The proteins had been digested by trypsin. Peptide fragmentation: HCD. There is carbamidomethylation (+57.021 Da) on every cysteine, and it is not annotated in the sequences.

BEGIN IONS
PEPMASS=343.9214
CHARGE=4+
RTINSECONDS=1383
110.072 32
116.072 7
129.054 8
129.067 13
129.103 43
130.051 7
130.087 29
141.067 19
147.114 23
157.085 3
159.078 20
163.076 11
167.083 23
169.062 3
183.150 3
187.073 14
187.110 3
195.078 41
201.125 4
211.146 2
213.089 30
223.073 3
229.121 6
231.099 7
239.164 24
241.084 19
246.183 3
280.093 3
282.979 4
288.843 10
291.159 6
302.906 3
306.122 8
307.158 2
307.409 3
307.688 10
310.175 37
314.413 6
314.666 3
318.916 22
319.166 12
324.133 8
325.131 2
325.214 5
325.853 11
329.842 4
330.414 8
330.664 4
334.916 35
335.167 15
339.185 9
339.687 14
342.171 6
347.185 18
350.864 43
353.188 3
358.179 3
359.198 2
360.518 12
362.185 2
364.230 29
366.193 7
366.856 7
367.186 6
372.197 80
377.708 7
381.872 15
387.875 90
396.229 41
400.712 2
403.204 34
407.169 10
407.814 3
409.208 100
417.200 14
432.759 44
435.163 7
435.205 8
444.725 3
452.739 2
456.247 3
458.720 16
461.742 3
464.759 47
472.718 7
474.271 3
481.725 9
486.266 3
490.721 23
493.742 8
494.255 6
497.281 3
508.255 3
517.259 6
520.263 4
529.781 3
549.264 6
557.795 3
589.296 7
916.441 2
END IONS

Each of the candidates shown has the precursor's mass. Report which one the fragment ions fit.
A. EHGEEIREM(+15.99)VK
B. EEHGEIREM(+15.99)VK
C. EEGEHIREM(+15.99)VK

The answer is C, EEGEHIREM(+15.99)VK. The b and y ions that match come to 6 for A, 7 for B and 9 for C.

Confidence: 0.99
Ion assignments: y1+ (147.114); y2+ (246.183); y5++ (339.687); y6++ (396.229); y7++ (464.759); y7+++ (310.175); y8+++ (353.188); y9++ (557.795); y9+++ (372.197); y1-H2O+ (129.103); y1-NH3+ (130.087); y5-CH4SO++ (307.688); y6-CH4SO++ (364.230); y7-CH4SO++ (432.759); y7-NH3++ (456.247); b2-H2O+ (241.084); b7-H2O++ (417.200); b8-H2O++ (481.725); a2+ (231.099); int(GEH-H2O) (306.122); int(GEH) (324.133); immonium H (110.072)